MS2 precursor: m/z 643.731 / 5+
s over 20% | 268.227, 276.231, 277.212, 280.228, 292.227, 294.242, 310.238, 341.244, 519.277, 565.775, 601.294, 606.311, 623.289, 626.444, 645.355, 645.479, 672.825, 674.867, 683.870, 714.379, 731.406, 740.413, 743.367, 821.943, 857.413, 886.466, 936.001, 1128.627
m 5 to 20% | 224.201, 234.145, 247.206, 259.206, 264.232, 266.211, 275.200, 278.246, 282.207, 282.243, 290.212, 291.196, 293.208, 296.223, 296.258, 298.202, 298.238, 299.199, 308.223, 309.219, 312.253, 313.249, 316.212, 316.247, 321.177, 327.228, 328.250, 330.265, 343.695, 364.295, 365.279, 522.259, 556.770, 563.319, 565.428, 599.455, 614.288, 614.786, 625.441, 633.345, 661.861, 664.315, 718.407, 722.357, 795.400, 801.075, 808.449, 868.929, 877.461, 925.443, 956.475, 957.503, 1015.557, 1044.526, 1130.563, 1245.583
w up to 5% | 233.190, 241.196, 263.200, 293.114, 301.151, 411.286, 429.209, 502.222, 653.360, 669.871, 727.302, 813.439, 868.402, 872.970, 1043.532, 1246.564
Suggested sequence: VTREDITSLLHTIYEVVDSSVNHSPTSSK
Probability correct: 99%
Mods: none
Elemental formula: C138H224N38O50
Intensity explained: 47%
From protein: Protein naked cuticle homolog 1 (NKD1, Q969G9)
Species: Homo sapiens
Ion assignments: 234.15 = y2, 321.18 = y3, 519.28 = y5, 606.31 = y6, 743.37 = y7, 857.41 = y8, 429.21 = y8²⁺, 956.48 = y9, 522.26 = y10²⁺, 565.78 = y11²⁺, 1245.58 = y12, 623.29 = y12²⁺, 672.83 = y13²⁺, 722.36 = y14²⁺, 868.40 = y16²⁺, 601.29 = b5, 301.15 = b5²⁺, 714.38 = b6, 1128.63 = b10, 633.35 = b11²⁺, 683.87 = b12²⁺, 740.41 = b13²⁺, 821.94 = b14²⁺, 886.47 = b15²⁺, 936.00 = b16²⁺, 556.77 = y11-H2O²⁺, 614.29 = y12-H2O²⁺, 664.32 = y13-NH3²⁺, 674.87 = b12-H2O²⁺, 731.41 = b13-H2O²⁺, 813.44 = b14-NH3²⁺, 877.46 = b15-H2O²⁺, 293.11 = int. YE

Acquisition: organism=Homo sapiens. Sample conditions: strain: U2OS; extract: His10-SUMO-2 conjugate purification (denaturing). Proteins were cut into peptides with trypsin. Tandem mass spectra were obtained by HCD.